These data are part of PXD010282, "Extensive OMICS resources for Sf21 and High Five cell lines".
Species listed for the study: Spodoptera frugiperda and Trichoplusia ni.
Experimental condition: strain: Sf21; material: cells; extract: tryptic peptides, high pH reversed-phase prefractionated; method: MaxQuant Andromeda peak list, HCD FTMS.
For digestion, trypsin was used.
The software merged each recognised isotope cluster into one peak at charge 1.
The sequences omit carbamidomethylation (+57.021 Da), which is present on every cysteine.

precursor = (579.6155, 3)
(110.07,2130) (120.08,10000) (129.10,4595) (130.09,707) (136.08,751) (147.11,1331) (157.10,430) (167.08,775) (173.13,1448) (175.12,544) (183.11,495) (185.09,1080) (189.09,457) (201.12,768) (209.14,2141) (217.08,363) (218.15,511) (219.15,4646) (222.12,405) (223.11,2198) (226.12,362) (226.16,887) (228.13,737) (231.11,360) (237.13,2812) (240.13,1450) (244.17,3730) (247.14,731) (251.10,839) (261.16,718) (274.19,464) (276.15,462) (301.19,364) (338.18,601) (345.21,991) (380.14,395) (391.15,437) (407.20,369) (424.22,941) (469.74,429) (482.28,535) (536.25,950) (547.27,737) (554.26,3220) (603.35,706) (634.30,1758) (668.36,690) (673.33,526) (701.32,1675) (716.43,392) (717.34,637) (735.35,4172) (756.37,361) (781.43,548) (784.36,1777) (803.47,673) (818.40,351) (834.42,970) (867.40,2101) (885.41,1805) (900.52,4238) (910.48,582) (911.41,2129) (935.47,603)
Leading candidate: HVTSEFTTVTSSDTPK [very high]
PTMs: none | Calculated mass: 1735.8265 Da | Precursor mass error: -1.0 ppm | Bonds covered: 12 of 15 | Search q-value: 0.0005 | Observed mass: 1735.825 Da | Residues whose order the peaks leave open: H1-V2, S4-E5, S12-D13
Interpreted peaks: 110.07 immonium H, 120.08 immonium F, 129.10 y1-18, 130.09 y1-17, 147.11 y1, 173.13 VT-28 internal, 183.11 VT-18 internal, 189.09 TS internal, 201.12 VT internal, 209.14 a2, 217.08 SE internal, 226.16 y2-18, 237.13 b2, 244.17 y2, 338.18 b3, 345.21 y3, 391.15 TSSD internal, 407.20 b4-18, 536.25 b5-18, 547.27 y5, 554.26 b5, 634.30 y6, 701.32 b6, 717.34 y7-18, 735.35 y7, 784.36 b7-18, 834.42 y8, 885.41 b8-18, 935.47 y9